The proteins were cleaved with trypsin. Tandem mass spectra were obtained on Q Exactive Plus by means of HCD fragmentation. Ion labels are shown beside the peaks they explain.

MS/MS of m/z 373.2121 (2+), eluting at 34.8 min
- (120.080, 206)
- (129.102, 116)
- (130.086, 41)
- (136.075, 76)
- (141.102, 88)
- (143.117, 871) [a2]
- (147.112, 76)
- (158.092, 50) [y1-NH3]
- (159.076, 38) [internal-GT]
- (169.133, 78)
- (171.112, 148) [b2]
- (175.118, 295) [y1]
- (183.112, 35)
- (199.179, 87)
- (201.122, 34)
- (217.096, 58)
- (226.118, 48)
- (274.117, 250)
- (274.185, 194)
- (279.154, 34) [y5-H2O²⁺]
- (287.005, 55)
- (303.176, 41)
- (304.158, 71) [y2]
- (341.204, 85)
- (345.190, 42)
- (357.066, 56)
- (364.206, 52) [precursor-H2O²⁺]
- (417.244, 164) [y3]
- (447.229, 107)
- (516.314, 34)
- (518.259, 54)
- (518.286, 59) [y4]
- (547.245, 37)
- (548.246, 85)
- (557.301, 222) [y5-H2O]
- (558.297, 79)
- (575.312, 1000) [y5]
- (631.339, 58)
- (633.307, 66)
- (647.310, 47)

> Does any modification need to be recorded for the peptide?
No, there is none to report.

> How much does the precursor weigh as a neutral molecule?
With 1.00728 as the proton mass, (m/z − 1.00728) × 2 = 744.410 Da.

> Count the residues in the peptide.
7 residues.

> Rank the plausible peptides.
GLGTIER 99%

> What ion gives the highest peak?
m/z: 575.312 | Ion: y5 | Description: the last 5 residues (GTIER), charge 1+